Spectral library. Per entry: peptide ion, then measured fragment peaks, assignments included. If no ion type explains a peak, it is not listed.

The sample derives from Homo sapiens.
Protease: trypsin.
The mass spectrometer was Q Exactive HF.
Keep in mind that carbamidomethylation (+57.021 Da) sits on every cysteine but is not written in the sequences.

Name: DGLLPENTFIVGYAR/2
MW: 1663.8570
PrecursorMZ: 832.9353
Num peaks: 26
120.081 181 Imm-F
136.076 143 Imm-Y
171.115 34 int GL
173.057 59 b2
175.120 188 y1
199.108 96 int PE-28
227.103 107 int PE
244.094 33 int EN
246.157 39 y2
258.145 154 a3
286.141 502 b3
341.148 37 int PEN
442.194 34 int PENT
466.242 103 y4
565.313 103 y5
625.322 55 b6
633.829 135 y11(2+)
678.402 95 y6
690.368 34 y12(2+)
702.346 37 int PENTFI
825.471 114 y7
926.511 102 y8
1040.560 200 y9
1169.598 107 y10
1266.652 999 y11
1379.749 47 y12
P(correct): 99%

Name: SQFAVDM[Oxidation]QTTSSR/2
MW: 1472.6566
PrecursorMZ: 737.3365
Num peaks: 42
120.081 132 Imm-F
143.118 30 int AV-28
171.113 19 int AV
175.119 83 y1
188.104 51 a2
191.118 80 int FA-28
198.087 31 b2-18
199.072 94 b2-17
216.098 999 b2
219.113 154 int FA
262.152 47 y2
263.071 17 int DM[Oxidation]
345.156 27 b3-18
346.140 54 b3-17
349.184 79 y3
363.167 312 b3
406.210 22 a4
413.688 18 y7(2+)
416.194 29 b4-18
417.175 60 b4-17
433.209 38 y4-17
434.205 150 b4
450.232 94 y4
520.741 32 y9(2+)
533.270 30 b5
551.280 124 y5
629.796 21 y11(2+)
662.311 31 y6-17
679.339 121 y6
762.375 175 y7-64
826.374 149 y7
859.391 21 b8-64
877.403 471 y8-64
923.388 23 b8
924.380 28 y8-17
941.401 432 y8
976.472 327 y9-64
1040.470 276 y9
1047.510 316 y10-64
1111.508 245 y10
1194.578 312 y11-64
1258.577 237 y11
P(correct): 99%

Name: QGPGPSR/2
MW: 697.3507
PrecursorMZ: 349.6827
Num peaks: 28
112.087 42 Imm-R-17
127.087 121 int GP-28
155.082 243 int GP
158.092 172 a2
168.077 590 b2-18
169.061 153 b2-17
175.119 288 y1
185.093 19 int PS
186.088 117 b2
245.125 23 y2-17
257.143 999 y5(2+)
262.151 103 y2
266.114 249 b3-17
276.647 22 y6-18(2+)
285.655 52 y6(2+)
322.152 63 b4-18
323.135 24 b4-17
339.165 20 int PGPS
340.677 924 p-18(2+)
359.204 717 y3
398.216 20 y4-18
399.200 63 y4-17
416.226 967 y4
495.264 26 y5-18
496.251 89 y5-17
513.278 943 y5
553.271 24 y6-17
570.301 278 y6
P(correct): 99%